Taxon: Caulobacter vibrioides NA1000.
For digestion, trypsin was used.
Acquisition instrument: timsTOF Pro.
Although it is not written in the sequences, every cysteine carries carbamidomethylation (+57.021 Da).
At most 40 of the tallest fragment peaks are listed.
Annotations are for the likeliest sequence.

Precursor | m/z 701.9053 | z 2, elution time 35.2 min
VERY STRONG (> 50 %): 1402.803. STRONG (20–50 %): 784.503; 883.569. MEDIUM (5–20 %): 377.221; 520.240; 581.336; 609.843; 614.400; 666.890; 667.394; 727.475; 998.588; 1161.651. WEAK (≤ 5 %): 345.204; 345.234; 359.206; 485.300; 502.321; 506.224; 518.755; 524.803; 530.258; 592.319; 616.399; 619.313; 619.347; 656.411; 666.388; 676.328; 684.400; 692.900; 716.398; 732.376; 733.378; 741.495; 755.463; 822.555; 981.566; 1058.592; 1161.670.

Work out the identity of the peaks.
614.400 y5 | 727.475 y6 +L | 784.503 y7 +G | 883.569 y8 +V | 998.588 y9 +D | 1161.670 y10 +Y | 581.336 y10(2+) | 609.843 y11(2+) +G | 666.388 y12(2+) +L | 520.240 b5 | 619.313 b6 +V | 676.328 b7 +G | 1058.592 b10 +LLR | 981.566 y9-NH3 | 692.900 parent-H2O(2+) | 1402.803 parent

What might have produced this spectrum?
ALGYDVGLLRPTK
Chance of being right: 0.99
Next best: none close

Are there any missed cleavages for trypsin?
No site was missed.

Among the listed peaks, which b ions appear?
b5, b6, b7 and b10.

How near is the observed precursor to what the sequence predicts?
Calc. m/z 701.9063, error -1.4 ppm.